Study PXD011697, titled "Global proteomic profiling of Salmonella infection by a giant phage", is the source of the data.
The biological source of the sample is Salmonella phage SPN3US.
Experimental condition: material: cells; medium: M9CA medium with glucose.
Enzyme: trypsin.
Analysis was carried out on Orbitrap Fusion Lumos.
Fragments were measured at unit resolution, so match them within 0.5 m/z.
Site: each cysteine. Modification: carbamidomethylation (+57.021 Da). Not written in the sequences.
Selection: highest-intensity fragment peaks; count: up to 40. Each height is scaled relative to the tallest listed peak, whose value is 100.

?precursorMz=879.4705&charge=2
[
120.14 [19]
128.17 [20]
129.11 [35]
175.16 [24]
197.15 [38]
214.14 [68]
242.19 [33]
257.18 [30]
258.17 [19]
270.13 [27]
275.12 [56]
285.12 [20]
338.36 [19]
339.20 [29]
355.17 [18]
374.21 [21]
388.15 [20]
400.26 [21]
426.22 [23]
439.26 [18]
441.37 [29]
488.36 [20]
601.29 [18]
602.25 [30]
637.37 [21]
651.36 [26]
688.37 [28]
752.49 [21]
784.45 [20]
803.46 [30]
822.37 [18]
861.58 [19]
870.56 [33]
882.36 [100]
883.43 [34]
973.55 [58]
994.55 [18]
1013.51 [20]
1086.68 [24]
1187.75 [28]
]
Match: QINSQTLGLDSLNVQK (99%)
Calculated monoisotopic mass: 1756.9319 Da | Precursor error: -3.1 ppm | Cleavages seen: 10 of 15 | Measured neutral mass: 1756.926 Da
Interpreted peaks:
y(1)-H2O: 129.11
a(2): 214.14
b(2): 242.19
y(2)-H2O: 257.18
y(2): 275.12
b(3)-NH3: 339.20
y(3): 374.21
b(4)-NH3: 426.22
y(4): 488.36
y(5): 601.29
y(6): 688.37
y(7): 803.46
prec-H2O++: 870.56
y(9): 973.55
y(10): 1086.68
y(11): 1187.75